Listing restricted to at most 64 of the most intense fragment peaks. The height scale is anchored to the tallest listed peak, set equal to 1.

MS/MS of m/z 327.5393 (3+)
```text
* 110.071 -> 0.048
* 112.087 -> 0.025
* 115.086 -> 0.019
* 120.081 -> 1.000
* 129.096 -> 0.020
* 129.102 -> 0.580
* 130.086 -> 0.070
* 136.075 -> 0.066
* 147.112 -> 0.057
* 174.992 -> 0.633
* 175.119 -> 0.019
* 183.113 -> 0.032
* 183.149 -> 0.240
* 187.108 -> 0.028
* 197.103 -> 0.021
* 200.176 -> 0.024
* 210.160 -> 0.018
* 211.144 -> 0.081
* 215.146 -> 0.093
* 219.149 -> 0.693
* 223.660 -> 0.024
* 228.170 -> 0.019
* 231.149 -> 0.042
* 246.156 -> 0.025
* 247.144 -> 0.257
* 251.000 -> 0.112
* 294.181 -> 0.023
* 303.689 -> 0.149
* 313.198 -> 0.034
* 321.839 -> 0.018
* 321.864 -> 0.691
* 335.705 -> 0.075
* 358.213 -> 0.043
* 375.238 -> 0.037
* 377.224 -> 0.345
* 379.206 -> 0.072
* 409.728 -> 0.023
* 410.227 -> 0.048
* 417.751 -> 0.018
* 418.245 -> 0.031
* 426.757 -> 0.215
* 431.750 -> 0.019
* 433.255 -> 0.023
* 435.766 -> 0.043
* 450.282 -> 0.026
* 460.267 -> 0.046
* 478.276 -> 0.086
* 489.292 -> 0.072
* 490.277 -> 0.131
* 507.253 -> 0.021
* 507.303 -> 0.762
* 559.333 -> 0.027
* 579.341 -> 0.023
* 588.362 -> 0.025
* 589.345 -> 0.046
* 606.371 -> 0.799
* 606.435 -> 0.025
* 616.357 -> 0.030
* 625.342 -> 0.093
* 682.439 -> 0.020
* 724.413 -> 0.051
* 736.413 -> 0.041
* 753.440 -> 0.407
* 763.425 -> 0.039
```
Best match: KVFVGRFK - 99%
Calculated mass: 979.5967 Da
Mass error: -0.7 ppm
Explained intensity: 77%
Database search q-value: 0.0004
What each peak is: 112.087 is imm(R-NH3); 120.081 is imm(F); 129.102 is y1-H2O; 130.086 is y1-NH3; 147.112 is y1; 200.176 is a2; 210.160 is b2-H2O; 211.144 is b2-NH3; 219.149 is int(VF-CO); 228.170 is b2; 247.144 is int(VF); 294.181 is y2; 303.689 is y5²⁺; 313.198 is int(VGR); 321.864 is precursor-NH3³⁺; 335.705 is b6-NH3²⁺; 358.213 is b3-NH3; 375.238 is b3; 377.224 is y6²⁺; 417.751 is b7²⁺; 418.245 is y7-NH3²⁺; 426.757 is y7²⁺; 433.255 is y3-NH3; 450.282 is y3; 460.267 is int(FVGR); 489.292 is y4-H2O; 490.277 is y4-NH3; 507.303 is y4; 589.345 is y5-NH3; 606.371 is y5; 736.413 is y6-NH3; 753.440 is y6

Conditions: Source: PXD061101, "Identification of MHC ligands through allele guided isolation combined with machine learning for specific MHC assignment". Sample species: Homo sapiens. Experimental condition: strain: LP-1; material: cell line MHC class I immunopeptides; extract: 20% acetonitrile C18 elution. A protease was not used on the sample before the peptides were measured. The mass spectrometer used was Q Exactive, with HCD as the fragmentation method.